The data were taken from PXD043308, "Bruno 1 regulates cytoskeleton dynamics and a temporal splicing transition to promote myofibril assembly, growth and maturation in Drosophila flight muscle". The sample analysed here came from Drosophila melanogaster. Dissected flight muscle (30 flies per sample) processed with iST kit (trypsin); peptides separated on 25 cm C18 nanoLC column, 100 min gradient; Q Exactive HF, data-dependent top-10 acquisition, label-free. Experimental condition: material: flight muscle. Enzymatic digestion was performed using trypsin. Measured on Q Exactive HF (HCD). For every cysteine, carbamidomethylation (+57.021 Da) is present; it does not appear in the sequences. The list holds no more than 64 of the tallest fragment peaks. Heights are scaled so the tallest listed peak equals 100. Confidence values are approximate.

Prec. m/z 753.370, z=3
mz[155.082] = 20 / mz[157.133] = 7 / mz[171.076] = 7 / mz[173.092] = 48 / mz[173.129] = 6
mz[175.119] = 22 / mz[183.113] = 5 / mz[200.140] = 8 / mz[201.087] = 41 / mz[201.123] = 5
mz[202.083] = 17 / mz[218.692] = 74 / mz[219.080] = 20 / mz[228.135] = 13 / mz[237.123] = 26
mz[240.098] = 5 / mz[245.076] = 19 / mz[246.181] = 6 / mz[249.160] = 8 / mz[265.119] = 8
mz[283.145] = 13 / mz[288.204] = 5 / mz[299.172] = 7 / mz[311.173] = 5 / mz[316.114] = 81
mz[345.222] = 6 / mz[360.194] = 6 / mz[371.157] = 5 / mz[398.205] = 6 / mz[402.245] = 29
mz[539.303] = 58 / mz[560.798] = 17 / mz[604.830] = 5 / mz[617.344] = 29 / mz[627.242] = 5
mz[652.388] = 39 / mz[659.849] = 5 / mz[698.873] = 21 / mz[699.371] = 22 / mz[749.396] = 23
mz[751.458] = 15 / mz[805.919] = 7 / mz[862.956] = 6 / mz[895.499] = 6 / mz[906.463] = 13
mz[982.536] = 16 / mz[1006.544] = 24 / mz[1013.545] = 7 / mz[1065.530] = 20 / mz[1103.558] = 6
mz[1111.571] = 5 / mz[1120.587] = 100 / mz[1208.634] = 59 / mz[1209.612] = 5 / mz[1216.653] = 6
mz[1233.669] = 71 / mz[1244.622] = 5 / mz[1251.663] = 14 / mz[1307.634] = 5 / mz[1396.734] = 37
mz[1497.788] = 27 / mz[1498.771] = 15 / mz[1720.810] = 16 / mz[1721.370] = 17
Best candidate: AEDMSNLTYLND(-h2o)ASVLHNLR - likely, 70% / AEDMSNLTYLNDAS(-h2o)VLHNLR - unlikely, 15%
The site of the modification is ambiguous.
Observed mass: 2257.088 Da
Fragment annotation (top candidate):
175.119 → y1
288.204 → y2
402.245 → y3
539.303 → y4
652.388 → y5
751.458 → y6
1006.544 → y9
1120.587 → y10
560.798 → y10²⁺
1233.669 → y11
617.344 → y11²⁺
1396.734 → y12
698.873 → y12²⁺
1497.788 → y13
749.396 → y13²⁺
862.956 → y15²⁺
201.087 → b2
316.114 → b3
1103.558 → y10-NH3
1216.653 → y11-NH3
173.092 → a2
200.140 → int. NL-CO
202.083 → int. SN
219.080 → int. MS
228.135 → int. NL
237.123 → int. TY-CO
245.076 → int. ED
265.119 → int. TY
699.371 → y12²⁺ M+1